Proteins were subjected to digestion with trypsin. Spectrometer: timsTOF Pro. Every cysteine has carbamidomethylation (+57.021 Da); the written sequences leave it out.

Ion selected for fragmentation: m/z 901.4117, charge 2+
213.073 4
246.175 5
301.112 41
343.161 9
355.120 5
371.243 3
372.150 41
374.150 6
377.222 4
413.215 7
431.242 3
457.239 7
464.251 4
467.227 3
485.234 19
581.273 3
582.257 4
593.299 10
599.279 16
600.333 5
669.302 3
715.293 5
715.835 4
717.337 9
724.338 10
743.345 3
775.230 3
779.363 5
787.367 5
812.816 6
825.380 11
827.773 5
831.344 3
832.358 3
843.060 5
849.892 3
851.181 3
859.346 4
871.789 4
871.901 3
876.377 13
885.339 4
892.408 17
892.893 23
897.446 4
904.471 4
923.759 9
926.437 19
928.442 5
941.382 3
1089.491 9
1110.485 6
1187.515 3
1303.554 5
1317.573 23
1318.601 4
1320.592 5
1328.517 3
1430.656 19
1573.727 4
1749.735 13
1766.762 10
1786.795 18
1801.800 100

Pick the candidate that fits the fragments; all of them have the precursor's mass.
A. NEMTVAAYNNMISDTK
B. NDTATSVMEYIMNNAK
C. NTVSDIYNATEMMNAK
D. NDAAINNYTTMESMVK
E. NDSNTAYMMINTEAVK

Choice D, NDAAINNYTTMESMVK. b and y ions matched to peaks: 1 for A, 0 for B, 0 for C, 15 for D and 1 for E.

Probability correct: 99%
Ion assignments: {"y3 +MVK": 377.222, "y4 +S": 464.251, "y5 +E": 593.299, "y6 +M": 724.338, "y7 +T": 825.380, "y8 +T": 926.437, "y9 +Y": 1089.491, "y11 +NN": 1317.573, "y12 +I": 1430.656, "y12++": 715.835, "b3 +NDA": 301.112, "b4 +A": 372.150, "b5 +I": 485.234, "b6 +N": 599.279, "b8 +NY": 876.377, "b4-NH3": 355.120, "b5-H2O": 467.227, "b6-H2O": 581.273, "b6-NH3": 582.257, "b8-NH3": 859.346, "a5": 457.239, "precursor-H2O++": 892.408, "precursor-NH3++": 892.893, "precursor": 1801.800, "AINN internal": 413.215}